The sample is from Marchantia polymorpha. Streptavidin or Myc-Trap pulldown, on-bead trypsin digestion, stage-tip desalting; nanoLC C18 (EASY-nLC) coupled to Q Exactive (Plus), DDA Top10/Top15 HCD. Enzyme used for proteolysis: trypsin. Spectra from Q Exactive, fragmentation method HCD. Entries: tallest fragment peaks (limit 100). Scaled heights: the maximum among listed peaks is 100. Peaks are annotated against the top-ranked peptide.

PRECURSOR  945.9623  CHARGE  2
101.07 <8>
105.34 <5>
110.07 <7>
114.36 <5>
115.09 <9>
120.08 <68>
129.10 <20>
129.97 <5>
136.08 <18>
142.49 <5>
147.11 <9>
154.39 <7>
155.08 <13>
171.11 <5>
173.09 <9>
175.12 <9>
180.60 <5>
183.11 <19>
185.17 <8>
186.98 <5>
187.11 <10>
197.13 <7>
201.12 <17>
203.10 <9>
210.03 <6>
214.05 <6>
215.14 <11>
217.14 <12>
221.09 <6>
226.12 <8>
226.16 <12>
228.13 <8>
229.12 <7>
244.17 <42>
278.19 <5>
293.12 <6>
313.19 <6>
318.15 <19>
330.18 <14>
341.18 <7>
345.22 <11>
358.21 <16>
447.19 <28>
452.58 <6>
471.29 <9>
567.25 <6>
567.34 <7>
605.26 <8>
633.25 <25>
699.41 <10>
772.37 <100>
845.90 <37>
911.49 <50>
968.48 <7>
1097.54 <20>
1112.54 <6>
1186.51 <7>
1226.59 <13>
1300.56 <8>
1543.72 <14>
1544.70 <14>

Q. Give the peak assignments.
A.
y1: 147.11
y2: 244.17
y3: 358.21
y4: 471.29
y6: 699.41
y8: 911.49
y10: 1097.54
y11: 1226.59
y14: 1543.72
y14²⁺: 772.37
y15²⁺: 845.90
b2: 201.12
y1-H2O: 129.10
y2-H2O: 226.16
y3-NH3: 341.18
b2-H2O: 183.11
b3-H2O: 330.18
PG internal: 155.08
GY internal: 221.09
LN internal: 228.13
EV internal: 229.12
PGY internal: 318.15
PGYE internal: 447.19
PGYEGE internal: 633.25
F immonium: 120.08
Y immonium: 136.08

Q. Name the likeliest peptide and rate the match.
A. VTFPGYEGEPDEVLNPK
ID confidence: near certain

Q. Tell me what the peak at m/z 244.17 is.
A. At m/z 244.17 the ion is y2, which denotes the last 2 residues (PK), charge 1+.

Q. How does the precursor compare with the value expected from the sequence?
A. The mass error is +2.8 ppm, as the calculated m/z is 945.9596.

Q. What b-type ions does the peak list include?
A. b2.

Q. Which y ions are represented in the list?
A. y1, y2, y3, y4, y6, y8, y10, y11, y14 and y15.